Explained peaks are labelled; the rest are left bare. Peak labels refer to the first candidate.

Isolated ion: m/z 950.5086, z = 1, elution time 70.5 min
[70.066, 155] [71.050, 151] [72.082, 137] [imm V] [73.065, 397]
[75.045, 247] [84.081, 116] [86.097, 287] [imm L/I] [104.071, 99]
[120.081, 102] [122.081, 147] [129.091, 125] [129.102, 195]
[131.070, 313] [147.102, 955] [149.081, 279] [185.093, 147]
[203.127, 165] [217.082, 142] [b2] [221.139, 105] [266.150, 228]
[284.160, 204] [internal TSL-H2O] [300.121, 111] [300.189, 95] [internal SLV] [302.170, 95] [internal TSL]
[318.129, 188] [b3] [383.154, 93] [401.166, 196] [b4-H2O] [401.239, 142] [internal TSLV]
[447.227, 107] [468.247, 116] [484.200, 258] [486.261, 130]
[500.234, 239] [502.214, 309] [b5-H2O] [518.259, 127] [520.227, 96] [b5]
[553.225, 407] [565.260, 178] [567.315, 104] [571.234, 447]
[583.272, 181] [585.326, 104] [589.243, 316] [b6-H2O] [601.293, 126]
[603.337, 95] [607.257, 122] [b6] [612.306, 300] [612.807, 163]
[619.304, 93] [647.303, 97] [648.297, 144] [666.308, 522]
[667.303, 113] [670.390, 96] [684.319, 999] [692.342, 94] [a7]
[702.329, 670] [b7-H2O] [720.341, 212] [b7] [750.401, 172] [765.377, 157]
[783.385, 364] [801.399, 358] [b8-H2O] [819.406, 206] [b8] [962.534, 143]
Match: SETTTSLVL
Conf.: confident
Mods: none
Precursor error: +4.8 ppm
Bond coverage: 6 of 8
Protein: Single-stranded DNA-binding protein, mitochondrial (SSBP1, Q04837)
Protein's organism: Homo sapiens
Measured neutral mass: 949.501 Da

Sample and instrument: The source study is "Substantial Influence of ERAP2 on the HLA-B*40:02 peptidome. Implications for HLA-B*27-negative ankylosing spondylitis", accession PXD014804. The sample was taken from Homo sapiens. Sample conditions: strain: HMy2.C1R transfected with HLA-B*40:02; material: B lymphoblastoid cells; extract: HLA class I-bound peptides (W6/32 immunoaffinity, acid elution). Undigested sample; no protease applied. MS/MS on Q Exactive, fragmentation by HCD.